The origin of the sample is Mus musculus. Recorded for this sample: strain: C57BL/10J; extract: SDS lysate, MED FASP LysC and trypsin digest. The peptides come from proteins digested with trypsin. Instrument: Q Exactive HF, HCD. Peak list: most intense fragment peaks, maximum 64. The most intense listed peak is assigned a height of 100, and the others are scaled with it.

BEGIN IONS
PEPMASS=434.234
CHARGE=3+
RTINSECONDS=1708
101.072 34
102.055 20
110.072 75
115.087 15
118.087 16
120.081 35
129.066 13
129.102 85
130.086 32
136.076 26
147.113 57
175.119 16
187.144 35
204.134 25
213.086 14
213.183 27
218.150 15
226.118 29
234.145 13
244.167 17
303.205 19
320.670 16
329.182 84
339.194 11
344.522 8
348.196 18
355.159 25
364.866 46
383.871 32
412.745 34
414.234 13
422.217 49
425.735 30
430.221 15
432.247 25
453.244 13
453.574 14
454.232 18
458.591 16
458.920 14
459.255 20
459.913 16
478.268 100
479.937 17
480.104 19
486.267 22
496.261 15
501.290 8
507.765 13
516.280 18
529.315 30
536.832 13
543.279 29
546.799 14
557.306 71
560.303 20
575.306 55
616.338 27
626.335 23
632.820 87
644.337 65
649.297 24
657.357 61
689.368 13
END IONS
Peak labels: y1 147.113 | y2 204.134 | y3 303.205 | y4 432.247 | y5 560.303 | y6 657.357 | y6++ 329.182 | b4 486.267 | b5 557.306 | b6 644.337 | y1-H2O 129.102 | y1-NH3 130.086 | y4-H2O 414.234 | y5-NH3 543.279 | y6-NH3++ 320.670 | a1 102.055 | a6 616.338 | internal PQE 355.159 | internal PQEV 454.232 | imm(Q) 101.072
Shortlist: {"ERLSASPQEVGK": "99%"}
Molecular formula: C54H93N17O20
Monoisotopic mass: 1299.6783 Da
Share of listed intensity explained: 40%
Species: Mus musculus
Measured neutral mass: 1299.680 Da
Residues the ladder does not order: E1-S4